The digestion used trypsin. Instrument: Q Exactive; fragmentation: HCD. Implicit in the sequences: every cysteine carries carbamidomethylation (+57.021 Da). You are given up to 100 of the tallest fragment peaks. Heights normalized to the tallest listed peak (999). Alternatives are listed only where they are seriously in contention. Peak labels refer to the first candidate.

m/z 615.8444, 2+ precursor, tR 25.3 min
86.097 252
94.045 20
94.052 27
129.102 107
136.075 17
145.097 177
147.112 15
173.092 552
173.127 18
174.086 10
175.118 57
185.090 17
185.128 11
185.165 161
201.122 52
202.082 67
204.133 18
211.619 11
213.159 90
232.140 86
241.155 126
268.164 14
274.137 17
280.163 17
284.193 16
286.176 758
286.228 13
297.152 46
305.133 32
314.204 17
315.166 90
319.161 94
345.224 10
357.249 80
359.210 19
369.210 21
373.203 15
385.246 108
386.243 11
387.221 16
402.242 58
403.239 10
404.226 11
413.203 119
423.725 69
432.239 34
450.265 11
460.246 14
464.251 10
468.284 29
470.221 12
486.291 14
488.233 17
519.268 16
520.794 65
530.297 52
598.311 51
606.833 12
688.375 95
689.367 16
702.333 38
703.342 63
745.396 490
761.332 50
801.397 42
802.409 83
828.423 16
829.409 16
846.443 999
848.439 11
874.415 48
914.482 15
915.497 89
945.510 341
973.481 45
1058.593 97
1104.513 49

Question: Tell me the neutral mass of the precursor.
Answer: A neutral mass of 1229.674 Da follows from (m/z − 1.00728) × 2.

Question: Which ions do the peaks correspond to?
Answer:
- 175.12: y1+ +R
- 232.14: y2+ +G
- 345.22: y3+ +I
- 402.24: y4+ +G
- 688.38: y7+ +ASQ
- 745.40: y8+ +G
- 373.20: y8++
- 846.44: y9+ +T
- 423.73: y9++
- 945.51: y10+ +V
- 1058.59: y11+ +L
- 173.09: b2+ +TA
- 286.18: b3+ +L
- 385.25: b4+ +V
- 486.29: b5+ +T
- 829.41: y9-NH3+
- 464.25: y10-H2O++
- 520.79: y11-H2O++
- 268.16: b3-H2O+
- 468.28: b5-H2O+
- 145.10: a2+
- 357.25: a4+
- 606.83: prec-H2O++
- 173.13: int(VT-CO)
- 185.13: int(AL)
- 185.17: int(LV-CO)
- 201.12: int(VT)
- 213.16: int(LV)
- 86.10: immonium L/I

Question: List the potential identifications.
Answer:
* TALVTGASQGIGR (prob. 99%)

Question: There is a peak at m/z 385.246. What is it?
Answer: Identity of m/z 385.246: b4+ - the first 4 residues (TALV), charge 1+.

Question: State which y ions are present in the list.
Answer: y1, y2, y3, y4, y7, y8, y9, y10 and y11.

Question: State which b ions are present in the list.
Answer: b2, b3, b4 and b5.